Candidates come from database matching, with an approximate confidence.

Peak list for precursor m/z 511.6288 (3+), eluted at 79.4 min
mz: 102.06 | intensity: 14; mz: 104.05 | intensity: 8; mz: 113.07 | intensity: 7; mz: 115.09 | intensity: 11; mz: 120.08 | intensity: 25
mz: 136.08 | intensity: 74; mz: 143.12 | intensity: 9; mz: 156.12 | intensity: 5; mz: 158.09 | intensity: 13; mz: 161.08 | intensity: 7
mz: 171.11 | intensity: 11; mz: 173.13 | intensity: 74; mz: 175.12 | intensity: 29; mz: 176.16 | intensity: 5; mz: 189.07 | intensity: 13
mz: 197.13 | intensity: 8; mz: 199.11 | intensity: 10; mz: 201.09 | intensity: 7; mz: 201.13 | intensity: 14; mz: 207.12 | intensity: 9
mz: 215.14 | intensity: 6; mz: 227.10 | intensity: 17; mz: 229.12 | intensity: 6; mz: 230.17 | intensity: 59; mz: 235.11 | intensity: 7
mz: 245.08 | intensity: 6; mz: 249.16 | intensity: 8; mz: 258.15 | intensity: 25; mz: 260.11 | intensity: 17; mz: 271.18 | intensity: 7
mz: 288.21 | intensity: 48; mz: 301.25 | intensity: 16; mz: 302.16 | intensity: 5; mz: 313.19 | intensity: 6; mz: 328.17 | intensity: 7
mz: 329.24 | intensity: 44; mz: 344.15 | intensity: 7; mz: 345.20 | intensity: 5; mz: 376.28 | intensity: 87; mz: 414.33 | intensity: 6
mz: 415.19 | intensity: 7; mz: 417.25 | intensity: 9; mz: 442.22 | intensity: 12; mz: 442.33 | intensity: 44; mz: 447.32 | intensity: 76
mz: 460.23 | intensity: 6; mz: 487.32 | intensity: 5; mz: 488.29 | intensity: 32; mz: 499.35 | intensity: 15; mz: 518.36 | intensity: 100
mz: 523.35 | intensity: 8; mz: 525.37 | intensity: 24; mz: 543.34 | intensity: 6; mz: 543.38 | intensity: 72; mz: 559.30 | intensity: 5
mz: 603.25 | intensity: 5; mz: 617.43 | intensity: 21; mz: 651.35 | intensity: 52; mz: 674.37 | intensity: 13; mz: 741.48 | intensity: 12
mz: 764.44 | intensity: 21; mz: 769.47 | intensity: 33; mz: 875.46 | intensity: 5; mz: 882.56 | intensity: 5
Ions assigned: 376.28 y1 +K[+229.1629], 447.32 y2 +A, 518.36 y3 +A, 617.43 y4 +V, 201.13 b2 +SL, 258.15 b3 +G, 460.23 b5 +MA, 559.30 b6 +V, 442.22 b5-H2O, 173.13 a2, 260.11 int GMA, 302.16 int LGM, 344.15 int VED, 415.19 int AVED, 102.06 immonium E, 104.05 immonium M, 230.17 intact tag
Interpretation: SLGMAVEDLVAAK[+229.1629]
ID confidence: 99%
Other contenders: none in contention
Modified residues: a TMT 6/10/11-plex tag on K13; Monoisotopic mass: 1531.8483 Da; Cleavages seen: 8 of 12; Protein: Ketimine reductase mu-crystallin (Crym, O54983); Protein positions: 291-303; Measured neutral mass: 1531.865 Da

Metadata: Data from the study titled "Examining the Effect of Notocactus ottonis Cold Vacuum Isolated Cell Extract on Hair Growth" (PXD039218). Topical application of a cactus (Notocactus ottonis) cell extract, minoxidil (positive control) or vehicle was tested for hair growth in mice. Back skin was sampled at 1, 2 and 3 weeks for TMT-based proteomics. Conditions of this sample: organism: Mus musculus; material: skin; treatment: vehicle (propylene glycol, ethanol, water); time: 1 week; fraction: 4. The sample was digested using trypsin. How were the spectra acquired? On Q Exactive, using HCD.